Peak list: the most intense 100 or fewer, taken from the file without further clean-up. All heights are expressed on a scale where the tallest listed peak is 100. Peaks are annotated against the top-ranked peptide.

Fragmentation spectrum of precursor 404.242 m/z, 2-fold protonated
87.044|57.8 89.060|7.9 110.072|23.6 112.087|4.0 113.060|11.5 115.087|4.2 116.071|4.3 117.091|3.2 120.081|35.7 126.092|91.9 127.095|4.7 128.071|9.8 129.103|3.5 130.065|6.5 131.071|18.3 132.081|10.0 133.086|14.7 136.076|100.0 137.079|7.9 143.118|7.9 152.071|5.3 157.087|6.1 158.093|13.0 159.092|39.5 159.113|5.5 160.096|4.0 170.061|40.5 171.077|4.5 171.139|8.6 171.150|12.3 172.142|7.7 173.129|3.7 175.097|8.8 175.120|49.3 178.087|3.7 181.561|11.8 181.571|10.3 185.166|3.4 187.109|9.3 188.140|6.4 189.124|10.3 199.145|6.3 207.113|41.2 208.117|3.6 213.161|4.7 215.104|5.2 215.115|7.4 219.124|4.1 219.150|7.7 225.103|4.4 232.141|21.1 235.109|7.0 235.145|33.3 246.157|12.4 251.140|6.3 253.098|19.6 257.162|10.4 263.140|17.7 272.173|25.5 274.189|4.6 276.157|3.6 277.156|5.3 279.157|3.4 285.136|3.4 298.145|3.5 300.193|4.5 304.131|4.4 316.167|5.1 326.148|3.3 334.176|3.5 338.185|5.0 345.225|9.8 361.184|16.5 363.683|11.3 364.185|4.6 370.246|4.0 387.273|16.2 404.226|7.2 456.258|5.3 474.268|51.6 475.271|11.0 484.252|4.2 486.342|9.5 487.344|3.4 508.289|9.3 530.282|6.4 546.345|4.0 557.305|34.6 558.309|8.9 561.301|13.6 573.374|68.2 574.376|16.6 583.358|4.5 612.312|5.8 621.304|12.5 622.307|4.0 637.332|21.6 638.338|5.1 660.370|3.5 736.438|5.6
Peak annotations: 136.076 imm(Y), 573.374 y5, 175.120 y1, 207.113 a2, 574.376 y5 iso1, 387.273 y3, 158.093 y1-NH3, 257.162 y2-NH3, 486.342 y4, 137.079 imm(Y) iso1, 235.109 b2, 736.438 y6, 274.189 y2, 300.193 internal SVI, 304.131 b3-H2O, 112.087 imm(R-NH3), 370.246 y3-NH3, 208.117 a2 iso1, 487.344 y4 iso1
Candidates:
#1 AYSVIVR, 0.99
Mods: none | Monoisotopic mass: 806.4650 Da | Matched intensity: 28% | Bond coverage: 6 of 6 | Observed mass: 806.469 Da

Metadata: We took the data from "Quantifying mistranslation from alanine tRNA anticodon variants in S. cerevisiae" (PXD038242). The sample was sourced from Saccharomyces cerevisiae. Experimental condition: material: cells; medium: medium lacking leucine and uracil. Enzyme used for proteolysis: trypsin. Recorded with HCD fragmentation (instrument: Orbitrap Eclipse).